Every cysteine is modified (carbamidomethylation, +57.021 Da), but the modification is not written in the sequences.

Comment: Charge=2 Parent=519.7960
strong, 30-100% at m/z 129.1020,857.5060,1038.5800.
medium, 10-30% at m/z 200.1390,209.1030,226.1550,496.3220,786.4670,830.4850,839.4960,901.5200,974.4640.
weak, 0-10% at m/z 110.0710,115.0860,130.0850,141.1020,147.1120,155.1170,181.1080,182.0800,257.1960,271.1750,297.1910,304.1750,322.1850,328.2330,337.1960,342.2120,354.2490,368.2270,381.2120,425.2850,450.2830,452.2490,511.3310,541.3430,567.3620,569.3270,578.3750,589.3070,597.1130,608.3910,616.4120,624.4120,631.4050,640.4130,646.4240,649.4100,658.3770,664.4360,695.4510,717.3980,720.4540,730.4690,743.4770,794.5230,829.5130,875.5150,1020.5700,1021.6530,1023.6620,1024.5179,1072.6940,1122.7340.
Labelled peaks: y1 at 182.0800; y3 at 381.2120; y4 at 452.2490; y5 at 589.3070; y6 at 717.3980; y7 at 830.4850; y8 at 901.5200; b2 at 209.1030; b3 at 322.1850; b4 at 450.2830; b6 at 658.3770; b7 at 786.4670; b8 at 857.5060; b3-H2O at 304.1750; b5-H2O at 569.3270; b8-H2O at 839.4960; a2 at 181.1080; a8 at 829.5130; precursor at 1038.5800; internal AKA at 271.1750; internal KHA at 337.1960; imm H at 110.0710
Peptide call: HAIKHAKAY - 99%
Mass error: +0.4 ppm; Share of listed intensity explained: 50%; Bonds covered: 8 of 8; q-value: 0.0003; Source protein: Zinc finger protein 362 (ZNF362, Q5T0B9); Position in protein: 363-371; Precursor neutral mass: 1037.577 Da

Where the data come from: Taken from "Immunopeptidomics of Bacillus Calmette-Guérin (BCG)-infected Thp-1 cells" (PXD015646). The study looks for mycobacterial peptides presented by HLA molecules on THP-1 macrophages infected with BCG, to find new tuberculosis vaccine antigens. HLA class I (W6/32) peptides were eluted from infected cells under several conditions (live or heat-killed BCG, with or without IFN-gamma plus anti-IL10, harvested at 1 or 7 days). Each sample was split into two HPLC fraction pools. Conditions of this sample: organism: Homo sapiens infected with Mycobacterium bovis BCG; strain: THP-1; material: macrophage-like cells (PMA-differentiated); treatment: infection with BCG-GFP; extract: HLA class I-bound peptides (W6/32 immunoprecipitation); fraction: pooled odd HPLC fractions. The spectra come from peptides that were not subjected to protease digestion. Mass spectrometer used: Orbitrap Fusion Lumos.